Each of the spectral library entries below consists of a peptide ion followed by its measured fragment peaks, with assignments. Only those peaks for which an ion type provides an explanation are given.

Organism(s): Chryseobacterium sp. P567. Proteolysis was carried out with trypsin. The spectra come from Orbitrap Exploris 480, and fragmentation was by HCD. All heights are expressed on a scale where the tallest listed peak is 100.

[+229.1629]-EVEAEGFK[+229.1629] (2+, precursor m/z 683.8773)
120.081	3	F immonium
230.170	100	whole tag
331.218	23	a1
359.213	77	b1
376.275	50	y1
430.286	15	a2
458.281	33	b2
523.343	10	y2
559.328	10	a3
580.365	54	y3
587.323	49	b3
630.363	6	a4
658.360	28	b4
674.877	22	precursor-H2O²⁺
691.395	3	y4-H2O
709.407	24	y4
759.408	8	a5
780.443	43	y5
787.402	40	b5
844.421	20	b6
891.475	5	y6-H2O
909.486	36	y6
963.495	10	a7
991.490	20	b7
1008.553	37	y7
Estimated probability: 0.90

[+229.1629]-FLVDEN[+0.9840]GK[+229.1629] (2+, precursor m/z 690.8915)
120.080	9	F immonium
230.170	100	whole tag
349.243	14	a1
376.276	23	y1
377.238	42	b1
433.297	91	y2
462.327	6	a2
490.322	38	b2
548.326	16	y3
561.396	4	a3
589.390	21	b3
659.356	5	y4-H2O
677.367	29	y4
681.889	8	precursor-H2O²⁺
704.417	37	b4
792.392	25	y5
805.465	4	a5
833.459	13	b5
891.461	20	y6
948.486	42	b6
1004.545	22	y7
Estimated probability: 0.99

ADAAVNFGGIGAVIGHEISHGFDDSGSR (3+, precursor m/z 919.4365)
110.071	34	H immonium
120.081	42	F immonium
159.076	12	a2
175.119	17	y1
187.071	27	b2
228.134	15	int GGI
230.113	7	a3
240.098	7	b3-H2O
258.108	100	b3
262.119	9	int FGG
285.156	8	int AVN
301.150	13	a4
329.146	57	b4
356.193	7	int AAVN
376.161	8	int NFGG
406.205	47	y4
428.214	6	b5
521.232	22	y5
722.317	9	y13²⁺
750.826	9	y14²⁺
807.370	9	y15²⁺
840.347	25	y8
856.901	8	y16²⁺
977.402	14	y9
1034.493	10	y21²⁺
1064.433	23	y10
1177.524	12	y11
1178.524	13	y11 13C
1306.565	12	y12
1307.573	14	y12 13C
1443.626	9	y13
1444.622	10	y13 13C
1500.636	20	y14
1501.649	31	y14 13C
1613.726	8	y15
1614.736	15	y15 13C
Estimated probability: 0.99

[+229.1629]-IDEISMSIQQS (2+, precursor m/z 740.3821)
173.128	14	int IS-CO
191.084	4	int SM-CO
201.069	9	int SM-H2O
201.123	7	int IS
216.098	50	y2-H2O
217.082	41	y2-NH3
219.080	5	int SM
230.170	16	whole tag
234.108	21	y2
242.150	10	int IQ
257.124	12	int QQ
288.101	21	int SMS-H2O
306.112	4	int SMS
315.259	6	a1
329.182	3	int SIQ
343.254	11	b1
344.156	29	y3-H2O
345.140	12	y3-NH3
362.167	5	y3
370.209	2	int IQQ
458.281	27	b2
559.329	9	a3
587.323	61	b3
672.412	11	a4
682.399	2	b4-H2O
700.407	72	b4
759.444	6	a5
769.428	38	b5-H2O
787.439	81	b5
890.483	11	a6
900.468	17	b6-H2O
918.478	47	b6
977.515	17	a7
987.500	100	b7-H2O
1005.511	97	b7
1090.600	10	a8
1100.584	24	b8-H2O
1118.596	15	b8
1218.654	3	a9
1246.653	13	b9
Estimated probability: 0.99